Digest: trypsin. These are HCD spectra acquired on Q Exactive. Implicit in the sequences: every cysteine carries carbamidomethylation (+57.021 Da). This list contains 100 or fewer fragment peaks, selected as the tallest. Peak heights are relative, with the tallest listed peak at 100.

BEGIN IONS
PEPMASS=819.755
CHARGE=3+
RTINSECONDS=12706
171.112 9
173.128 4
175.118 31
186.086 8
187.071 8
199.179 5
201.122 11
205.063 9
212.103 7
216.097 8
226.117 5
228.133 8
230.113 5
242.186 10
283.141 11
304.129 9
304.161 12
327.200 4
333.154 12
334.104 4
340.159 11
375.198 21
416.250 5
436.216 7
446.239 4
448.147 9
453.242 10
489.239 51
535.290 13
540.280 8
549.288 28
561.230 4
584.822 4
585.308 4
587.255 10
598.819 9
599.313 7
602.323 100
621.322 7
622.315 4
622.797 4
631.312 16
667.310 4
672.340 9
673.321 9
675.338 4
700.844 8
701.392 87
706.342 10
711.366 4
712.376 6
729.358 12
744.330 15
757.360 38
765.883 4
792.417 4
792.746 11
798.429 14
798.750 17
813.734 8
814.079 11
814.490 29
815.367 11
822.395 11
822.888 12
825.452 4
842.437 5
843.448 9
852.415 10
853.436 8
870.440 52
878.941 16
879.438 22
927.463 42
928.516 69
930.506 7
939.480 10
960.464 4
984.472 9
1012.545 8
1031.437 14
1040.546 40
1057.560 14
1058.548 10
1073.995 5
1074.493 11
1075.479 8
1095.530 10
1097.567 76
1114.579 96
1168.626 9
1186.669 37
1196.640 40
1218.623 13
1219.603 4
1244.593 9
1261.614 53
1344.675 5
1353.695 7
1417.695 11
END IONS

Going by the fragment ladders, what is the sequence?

A neutral mass of 2456.243 Da follows from the precursor at m/z 819.755 with charge 3+.

For the y series, read from the C-terminus and start from water plus a proton (19.018):
y1 175.118: +156.100 = R
y2 304.161: +129.043 = E
y3 375.198: +71.037 = A
y4 489.239: +114.041 = N
y5 602.323: +113.084 = L/I
y6 701.392: +99.069 = V
y8 928.516: +227.124 = a gap that fits A + R, or L/I + N, or Q + V (order open)
y9 1057.560: +129.044 = E
y10 1114.579: +57.019 = G
y11 1261.614: +147.035 = M(+15.99)
y13 1417.695: +156.081 = a gap that fits G + V (order open)
Gap from the last y ion to MH+: 1039.56 = a gap (residues unknown)

Reading from the N-terminal end, the b series starts at a proton (1.007):
b2 216.097: +215.090 = a gap that fits N + T, or Q + S (order open)
b 587.255: +371.158 = a gap (residues unknown)
b 757.360: +170.105 = a gap that fits A + V, or G + L/I (order open)
b 870.440: +113.080 = L/I
b 927.463: +57.023 = G
b 1040.546: +113.083 = L/I
b 1097.567: +57.021 = G
b 1196.640: +99.073 = V

Putting the steps together: {215.090}{371.158}{170.105}LGLGVM[Oxidation]GE{227.124}VLNAER. This is not a full sequence. Mass does not tell L from I, so L stands for either.

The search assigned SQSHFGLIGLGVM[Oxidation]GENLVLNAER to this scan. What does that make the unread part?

SQ accounts for the 215.090 gap (calc. 215.091).
SHF accounts for the 371.158 gap (calc. 371.159).
GL accounts for the 170.105 gap (calc. 170.106).
NL accounts for the 227.124 gap (calc. 227.127).
The whole peptide comes to 2456.248 Da, against 2456.243 measured.

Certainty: 99%
Fragment ions: 171.112 is GL internal | 175.118 is y1+ | 186.086 is NA internal | 187.071 is GE internal | 205.063 is M[Oxidation]G internal | 216.097 is b2+ | 228.133 is NL internal | 304.129 is GVM[Oxidation] internal | 304.161 is y2+ | 327.200 is NLV internal | 334.104 is M[Oxidation]GE internal | 375.198 is y3+ | 448.147 is M[Oxidation]GEN internal | 489.239 is y4+ | 540.280 is b11-H2O++ | 549.288 is b11++ | 587.255 is b5+ | 598.819 is b12++ | 599.313 is y11-CH4SO++ | 602.323 is y5+ | 622.797 is y11-NH3++ | 631.312 is y11++ | 672.340 is b13++ | 700.844 is b14++ | 701.392 is y6+ | 757.360 is b7+ | 814.079 is prec-NH3+++ | 822.395 is b16++ | 842.437 is y16-NH3++ | 870.440 is b8+ | 878.941 is b17++ | 879.438 is b17++ iso1 | 927.463 is b9+ | 928.516 is y8+ | 1040.546 is b10+ | 1057.560 is y9+ | 1097.567 is b11+ | 1114.579 is y10+ | 1196.640 is b12+ | 1244.593 is y11-NH3+ | 1261.614 is y11+ | 1417.695 is y13+